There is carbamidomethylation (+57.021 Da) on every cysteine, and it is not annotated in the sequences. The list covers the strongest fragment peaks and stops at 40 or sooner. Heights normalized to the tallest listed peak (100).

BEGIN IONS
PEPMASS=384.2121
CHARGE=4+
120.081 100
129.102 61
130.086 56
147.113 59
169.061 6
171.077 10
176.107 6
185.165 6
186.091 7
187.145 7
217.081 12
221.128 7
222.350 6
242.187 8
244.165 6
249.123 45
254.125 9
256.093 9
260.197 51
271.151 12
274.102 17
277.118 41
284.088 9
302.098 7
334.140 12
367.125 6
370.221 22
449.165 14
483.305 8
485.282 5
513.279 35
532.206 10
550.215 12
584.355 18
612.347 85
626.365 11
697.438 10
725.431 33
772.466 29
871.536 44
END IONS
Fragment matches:
mz,ion
147.113,y1
260.197,y2
772.466,y6
871.536,y7
277.118,b2
334.140,b3
449.165,b4
550.215,b5
129.102,y1-H2O
130.086,y1-NH3
242.187,y2-H2O
532.206,b5-H2O
249.123,a2
217.081,internal DT
256.093,internal GDT-H2O
271.151,internal NR
274.102,internal GDT
284.088,internal EGD-H2O
302.098,internal EGD
370.221,internal VNR
483.305,internal LVNR
513.279,internal NRIE
120.081,immonium F
Possible identities: {"FEGDTLVNRIELK": 0.99}
Mods: none
Formula: C68H112N18O22
Theoretical neutral mass: 1532.8199 Da
Precursor mass error: -0.4 ppm
Matched intensity: 74%
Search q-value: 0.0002
From protein: Green fluorescent protein (GFP, P42212)
Residues: 114-126
Residues whose order the peaks leave open: F1-E2, N8-E11

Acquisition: Material from Verticillium dahliae JR2 was analysed. Sample conditions: strain: JR2; material: mycelium; medium: potato dextrose medium; time: 5 days growth; extract: GFP-Trap pull-down eluate. Peptides were produced with trypsin as the protease. For these measurements the instrument was Q Exactive HF. These are deconvoluted peaks, so an ion of higher charge, the precursor included, can appear at its 1+ m/z.